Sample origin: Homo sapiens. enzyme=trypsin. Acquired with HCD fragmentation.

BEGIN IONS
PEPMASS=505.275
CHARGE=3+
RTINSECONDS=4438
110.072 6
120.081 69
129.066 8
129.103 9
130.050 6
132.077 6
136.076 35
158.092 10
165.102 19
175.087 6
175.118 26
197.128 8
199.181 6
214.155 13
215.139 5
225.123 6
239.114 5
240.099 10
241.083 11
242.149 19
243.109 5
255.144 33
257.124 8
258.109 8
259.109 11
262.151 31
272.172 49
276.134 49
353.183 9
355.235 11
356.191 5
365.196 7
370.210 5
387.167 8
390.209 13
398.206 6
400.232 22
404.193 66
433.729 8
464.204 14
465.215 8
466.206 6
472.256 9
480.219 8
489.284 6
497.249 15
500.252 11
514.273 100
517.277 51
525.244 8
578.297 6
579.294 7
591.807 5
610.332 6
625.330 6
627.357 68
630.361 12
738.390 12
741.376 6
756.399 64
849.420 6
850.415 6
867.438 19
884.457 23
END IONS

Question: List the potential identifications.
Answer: FQQLLQELNQPR
Est. probability: 99%

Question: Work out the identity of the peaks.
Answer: 120.081 [immonium F]; 158.092 [y1-NH3+]; 175.118 [y1+]; 214.155 [internal-QL-CO]; 240.099 [internal-QE-H2O]; 242.149 [internal-QL]; 243.109 [internal-NQ]; 255.144 [y2-NH3+]; 257.124 [internal-QQ]; 258.109 [internal-QE]; 259.109 [b2-NH3+]; 272.172 [y2+]; 276.134 [b2+]; 355.235 [internal-QLL]; 356.191 [internal-LNQ]; 370.210 [internal-QQL]; 387.167 [b3-NH3+]; 400.232 [y3+]; 404.193 [b3+]; 433.729 [y7-H2O++]; 489.284 [a4+]; 497.249 [y4-NH3+]; 500.252 [b4-NH3+]; 514.273 [y4+]; 517.277 [b4+]; 610.332 [y5-NH3+]; 627.357 [y5+]; 630.361 [b5+]; 738.390 [y6-H2O+]; 756.399 [y6+]; 867.438 [y7-NH3+]; 884.457 [y7+]

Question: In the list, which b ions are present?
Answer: b2, b3, b4 and b5.

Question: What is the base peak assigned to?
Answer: The peak at m/z 514.273 is y4+: the last 4 residues (NQPR), charge 1+.

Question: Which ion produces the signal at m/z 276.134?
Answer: The ion b2+ accounts for m/z 276.134: the first 2 residues (FQ), charge 1+.

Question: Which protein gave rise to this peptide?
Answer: Plasma serine protease inhibitor (SERPINA5, P05154), residues 111 to 122.